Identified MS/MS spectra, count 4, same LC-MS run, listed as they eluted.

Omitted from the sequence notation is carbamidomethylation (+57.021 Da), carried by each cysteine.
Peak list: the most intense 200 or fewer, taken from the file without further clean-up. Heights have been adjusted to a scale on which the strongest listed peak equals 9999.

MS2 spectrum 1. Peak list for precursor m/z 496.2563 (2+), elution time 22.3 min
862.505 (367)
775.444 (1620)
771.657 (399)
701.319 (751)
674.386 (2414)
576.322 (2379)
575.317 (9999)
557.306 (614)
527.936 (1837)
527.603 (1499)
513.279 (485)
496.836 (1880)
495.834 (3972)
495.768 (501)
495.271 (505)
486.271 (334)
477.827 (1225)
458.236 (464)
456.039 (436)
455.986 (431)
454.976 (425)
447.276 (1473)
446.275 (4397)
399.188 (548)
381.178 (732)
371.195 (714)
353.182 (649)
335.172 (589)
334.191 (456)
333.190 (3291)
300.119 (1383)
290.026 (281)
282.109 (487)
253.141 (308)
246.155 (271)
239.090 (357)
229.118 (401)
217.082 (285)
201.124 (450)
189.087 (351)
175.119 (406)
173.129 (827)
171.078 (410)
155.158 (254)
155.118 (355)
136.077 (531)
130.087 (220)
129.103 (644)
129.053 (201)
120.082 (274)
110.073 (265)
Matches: {"Q[+0.9840]STVEISAR": 0.99}
Cleavages seen: 7 of 8 | Organism: Homo sapiens
Labelled peaks: int TV-CO = 173.129 | y1 = 175.119 | a2 = 189.087 | int TV = 201.124 | b2 = 217.082 | int VE = 229.118 | y2 = 246.155 | b3-H2O = 300.119 | y3 = 333.190 | y3 iso1 = 334.191 | b4-H2O = 399.188 | y4 = 446.275 | y4 iso1 = 447.276 | y5-H2O = 557.306 | y5 = 575.317 | y5 iso1 = 576.322 | y6 = 674.386 | y7 = 775.444

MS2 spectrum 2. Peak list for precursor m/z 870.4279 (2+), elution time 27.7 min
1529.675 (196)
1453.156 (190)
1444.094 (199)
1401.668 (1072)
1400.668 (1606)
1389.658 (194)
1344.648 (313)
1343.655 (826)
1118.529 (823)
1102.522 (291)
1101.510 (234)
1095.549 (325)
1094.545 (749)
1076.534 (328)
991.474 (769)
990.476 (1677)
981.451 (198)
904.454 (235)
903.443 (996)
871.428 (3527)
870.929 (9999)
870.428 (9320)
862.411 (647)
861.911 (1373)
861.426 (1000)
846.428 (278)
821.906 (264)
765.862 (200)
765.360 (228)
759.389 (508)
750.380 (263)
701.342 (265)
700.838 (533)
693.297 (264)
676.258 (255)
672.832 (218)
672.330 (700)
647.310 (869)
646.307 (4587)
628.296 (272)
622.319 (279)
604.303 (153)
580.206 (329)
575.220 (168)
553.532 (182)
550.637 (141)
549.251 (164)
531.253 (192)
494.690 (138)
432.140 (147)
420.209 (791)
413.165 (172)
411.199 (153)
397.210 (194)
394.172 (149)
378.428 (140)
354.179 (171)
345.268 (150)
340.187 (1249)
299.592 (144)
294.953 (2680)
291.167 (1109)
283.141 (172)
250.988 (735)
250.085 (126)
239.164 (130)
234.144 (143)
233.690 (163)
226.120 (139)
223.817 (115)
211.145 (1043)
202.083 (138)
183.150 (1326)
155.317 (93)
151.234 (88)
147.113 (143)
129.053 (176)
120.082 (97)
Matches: {"PLEGPQQSGSLPEEGSK": 0.99}
Cleavages seen: 15 of 16 | Organism: Homo sapiens
Labelled peaks: y1 = 147.113 | a2 = 183.150 | b2 = 211.145 | int PQ = 226.120 | y2 = 234.144 | int GPQ = 283.141 | y3 = 291.167 | b3 = 340.187 | int PQQ = 354.179 | b4 = 397.210 | int GPQQ = 411.199 | int PEEG = 413.165 | y4 = 420.209 | y5 = 549.251 | b6-H2O = 604.303 | b6 = 622.319 | y6-H2O = 628.296 | y6 = 646.307 | y6 iso1 = 647.310 | y13 2+ = 672.330 | y13 2+ iso1 = 672.832 | y14 2+ = 700.838 | y14 2+ iso1 = 701.342 | b7 = 750.380 | y7 = 759.389 | y15 2+ = 765.360 | y15 2+ iso1 = 765.862 | y16 2+ = 821.906 | y8 = 846.428 | prec-H2O 2+ = 861.426 | prec-NH3 2+ = 861.911 | prec-NH3 2+ iso1 = 862.411 | prec 2+ = 870.428 | prec 2+ iso1 = 870.929 | prec 2+ iso2 = 871.428 | y9 = 903.443 | y9 iso1 = 904.454 | y10 = 990.476 | y10 iso1 = 991.474 | b11-H2O = 1076.534 | b11 = 1094.545 | b11 iso1 = 1095.549 | y11-NH3 = 1101.510 | y11-NH3 iso1 = 1102.522 | y11 = 1118.529 | y13 = 1343.655 | y13 iso1 = 1344.648 | y14 = 1400.668 | y14 iso1 = 1401.668

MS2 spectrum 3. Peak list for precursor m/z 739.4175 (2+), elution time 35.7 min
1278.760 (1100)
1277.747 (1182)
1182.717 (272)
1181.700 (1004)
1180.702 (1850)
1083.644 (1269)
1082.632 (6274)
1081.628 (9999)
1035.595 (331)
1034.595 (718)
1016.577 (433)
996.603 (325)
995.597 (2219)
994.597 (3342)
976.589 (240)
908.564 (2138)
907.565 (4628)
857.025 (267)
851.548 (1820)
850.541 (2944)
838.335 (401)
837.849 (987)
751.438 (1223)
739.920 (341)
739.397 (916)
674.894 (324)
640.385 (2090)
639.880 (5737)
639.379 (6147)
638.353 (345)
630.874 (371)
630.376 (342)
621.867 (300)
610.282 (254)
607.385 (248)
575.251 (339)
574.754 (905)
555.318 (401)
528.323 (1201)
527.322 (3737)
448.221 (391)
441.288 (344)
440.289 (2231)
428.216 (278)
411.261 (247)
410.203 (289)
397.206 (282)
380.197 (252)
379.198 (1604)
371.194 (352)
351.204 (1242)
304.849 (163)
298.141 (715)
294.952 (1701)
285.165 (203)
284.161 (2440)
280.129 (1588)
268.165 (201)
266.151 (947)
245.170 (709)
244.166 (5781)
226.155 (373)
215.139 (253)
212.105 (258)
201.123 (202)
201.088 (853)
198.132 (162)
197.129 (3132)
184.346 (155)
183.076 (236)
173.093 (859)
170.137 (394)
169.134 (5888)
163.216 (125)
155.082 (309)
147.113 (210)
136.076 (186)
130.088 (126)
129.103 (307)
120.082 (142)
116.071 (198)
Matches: {"EAPVSSGPLLSPVPK": 0.99}
Cleavages seen: 11 of 14 | Organism: Homo sapiens
Labelled peaks: y1-H2O = 129.103 | y1-NH3 = 130.088 | y1 = 147.113 | int GP = 155.082 | int PV-CO = 169.134 | int PV-CO iso1 = 170.137 | a2 = 173.093 | b2-H2O = 183.076 | int PV = 197.129 | int PV iso1 = 198.132 | b2 = 201.088 | int LS = 201.123 | y2-H2O = 226.155 | y2 = 244.166 | y2 iso1 = 245.170 | int PVS-H2O = 266.151 | int APV = 268.165 | b3-H2O = 280.129 | int PVS = 284.161 | int PVS iso1 = 285.165 | b3 = 298.141 | int PVSS = 371.194 | b4-H2O = 379.198 | b4 = 397.206 | int PLLS = 411.261 | int PVSSG = 428.216 | y4 = 440.289 | y4 iso1 = 441.288 | y5 = 527.322 | y5 iso1 = 528.323 | int PLLSPV = 607.385 | b7-H2O = 610.282 | y13-H2O 2+ = 630.376 | y13-H2O 2+ iso1 = 630.874 | y13 2+ = 639.379 | y13 2+ iso1 = 639.880 | y13 2+ iso2 = 640.385 | y14 2+ = 674.894 | y8 = 850.541 | y8 iso1 = 851.548 | y9 = 907.565 | y9 iso1 = 908.564 | y10-H2O = 976.589 | y10 = 994.597 | y10 iso1 = 995.597 | y10 iso2 = 996.603 | y11 = 1081.628 | y11 iso1 = 1082.632 | y11 iso2 = 1083.644 | y12 = 1180.702 | y12 iso1 = 1181.700 | y13 = 1277.747 | y13 iso1 = 1278.760

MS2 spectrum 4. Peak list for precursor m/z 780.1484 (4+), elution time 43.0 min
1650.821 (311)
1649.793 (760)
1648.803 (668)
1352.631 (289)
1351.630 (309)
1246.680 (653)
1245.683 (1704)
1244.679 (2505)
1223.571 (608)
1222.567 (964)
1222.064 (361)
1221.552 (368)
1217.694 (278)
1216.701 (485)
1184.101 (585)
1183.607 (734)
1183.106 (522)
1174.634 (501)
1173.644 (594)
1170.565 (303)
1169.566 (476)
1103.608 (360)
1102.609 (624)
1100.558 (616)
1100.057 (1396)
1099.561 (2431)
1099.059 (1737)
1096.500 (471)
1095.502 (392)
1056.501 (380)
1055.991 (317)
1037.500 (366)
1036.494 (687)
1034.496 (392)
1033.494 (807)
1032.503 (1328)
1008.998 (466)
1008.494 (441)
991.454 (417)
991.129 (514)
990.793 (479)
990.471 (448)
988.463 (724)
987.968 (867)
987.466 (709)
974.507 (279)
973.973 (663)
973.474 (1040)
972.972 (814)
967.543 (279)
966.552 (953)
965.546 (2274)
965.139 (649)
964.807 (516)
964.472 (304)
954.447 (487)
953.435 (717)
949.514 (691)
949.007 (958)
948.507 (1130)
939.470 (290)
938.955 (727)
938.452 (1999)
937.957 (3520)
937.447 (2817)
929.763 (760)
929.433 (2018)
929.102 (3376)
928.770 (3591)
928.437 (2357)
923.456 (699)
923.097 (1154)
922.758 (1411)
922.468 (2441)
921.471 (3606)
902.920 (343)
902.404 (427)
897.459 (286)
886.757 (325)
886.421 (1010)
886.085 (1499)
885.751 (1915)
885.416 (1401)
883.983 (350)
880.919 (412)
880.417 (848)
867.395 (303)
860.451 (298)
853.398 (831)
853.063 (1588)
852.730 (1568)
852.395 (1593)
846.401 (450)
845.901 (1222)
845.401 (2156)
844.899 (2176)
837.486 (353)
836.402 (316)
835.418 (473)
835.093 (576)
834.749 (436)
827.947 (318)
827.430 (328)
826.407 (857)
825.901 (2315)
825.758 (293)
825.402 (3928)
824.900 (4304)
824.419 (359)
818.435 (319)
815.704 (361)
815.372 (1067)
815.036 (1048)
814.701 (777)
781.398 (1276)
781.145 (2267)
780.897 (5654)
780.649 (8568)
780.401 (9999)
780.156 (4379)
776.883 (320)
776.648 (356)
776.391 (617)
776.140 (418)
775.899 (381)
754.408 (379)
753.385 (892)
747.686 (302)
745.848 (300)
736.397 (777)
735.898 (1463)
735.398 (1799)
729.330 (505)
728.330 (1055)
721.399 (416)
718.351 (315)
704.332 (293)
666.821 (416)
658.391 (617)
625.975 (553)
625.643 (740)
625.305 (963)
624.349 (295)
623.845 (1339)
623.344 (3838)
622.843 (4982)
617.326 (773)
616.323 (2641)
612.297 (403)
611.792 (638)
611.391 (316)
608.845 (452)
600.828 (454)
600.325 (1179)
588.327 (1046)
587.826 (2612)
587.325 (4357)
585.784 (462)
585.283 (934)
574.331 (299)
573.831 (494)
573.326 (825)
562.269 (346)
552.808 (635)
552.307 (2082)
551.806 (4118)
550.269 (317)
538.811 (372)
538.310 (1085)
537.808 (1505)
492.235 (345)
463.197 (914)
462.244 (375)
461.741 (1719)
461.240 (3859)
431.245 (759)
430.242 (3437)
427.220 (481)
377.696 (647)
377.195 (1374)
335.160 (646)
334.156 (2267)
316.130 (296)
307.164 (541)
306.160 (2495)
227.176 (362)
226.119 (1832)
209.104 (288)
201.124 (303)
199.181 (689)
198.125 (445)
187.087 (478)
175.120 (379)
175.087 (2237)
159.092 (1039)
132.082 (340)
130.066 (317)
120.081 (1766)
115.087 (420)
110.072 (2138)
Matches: {"LLLDRPEGAHAAPQPSLEWDPAHWPTGR": 0.99}
Cleavages seen: 17 of 27 | Organism: Homo sapiens
Labelled peaks: immonium H = 110.072 | immonium W = 159.092 | y1 = 175.120 | int PQ-CO = 198.125 | a2 = 199.181 | int SL = 201.124 | int AH = 209.104 | int PQ = 226.119 | b2 = 227.176 | int EW = 316.130 | y6 2+ = 377.195 | y6 2+ iso1 = 377.696 | int PSLE = 427.220 | y4 = 430.242 | y4 iso1 = 431.245 | y8 2+ = 461.240 | y8 2+ iso1 = 461.741 | y8 2+ iso2 = 462.244 | int PAHW = 492.235 | y14 3+ = 550.269 | b10 2+ = 551.806 | b10 2+ iso1 = 552.307 | b10 2+ iso2 = 552.808 | b11 2+ = 587.325 | b11 2+ iso1 = 587.826 | b11 2+ iso2 = 588.327 | b5 = 611.391 | y10 2+ = 611.792 | y10 2+ iso1 = 612.297 | y5 = 616.323 | y5 iso1 = 617.326 | b12 2+ = 622.843 | b12 2+ iso1 = 623.344 | b12 2+ iso2 = 623.845 | b12 2+ iso3 = 624.349 | y16 3+ = 625.305 | y16 3+ iso1 = 625.643 | y16 3+ iso2 = 625.975 | y19 3+ = 718.351 | int PSLEWD = 728.330 | int PSLEWD iso1 = 729.330 | b14 2+ = 735.398 | b14 2+ iso1 = 735.898 | b14 2+ iso2 = 736.397 | y6 = 753.385 | prec-NH3 4+ = 775.899 | b16-H2O 2+ = 818.435 | y7 = 824.419 | y14 2+ = 824.900 | y14 2+ iso1 = 825.402 | y14 2+ iso2 = 825.901 | y14 2+ iso3 = 826.407 | y23 3+ = 836.402 | b7 = 837.486 | y15-NH3 2+ = 880.417 | y15-NH3 2+ iso1 = 880.919 | b17 2+ = 883.983 | y8 = 921.471 | y8 iso1 = 922.468 | b18 2+ = 948.507 | b18 2+ iso1 = 949.007 | b18 2+ iso2 = 949.514 | y26 3+ = 964.472 | y26 3+ iso1 = 964.807 | y26 3+ iso2 = 965.139 | b9 = 965.546 | b9 iso1 = 966.552 | y17 2+ = 972.972 | y17 2+ iso1 = 973.474 | y17 2+ iso2 = 973.973 | y18 2+ = 1008.494 | y18 2+ iso1 = 1008.998 | y9 = 1036.494 | y9 iso1 = 1037.500 | b20 2+ = 1099.059 | b20 2+ iso1 = 1099.561 | b20 2+ iso2 = 1100.057 | b20 2+ iso3 = 1100.558 | b10 = 1102.609 | b10 iso1 = 1103.608 | b11 = 1173.644 | b22 2+ = 1183.106 | b22 2+ iso1 = 1183.607 | b22 2+ iso2 = 1184.101 | b12 = 1244.679 | b12 iso1 = 1245.683 | b12 iso2 = 1246.680 | y11 = 1351.630 | y11 iso1 = 1352.631 | y14 = 1648.803 | y14 iso1 = 1649.793

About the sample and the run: Sample source (organism): Homo sapiens. Note that fragmentation was by HCD.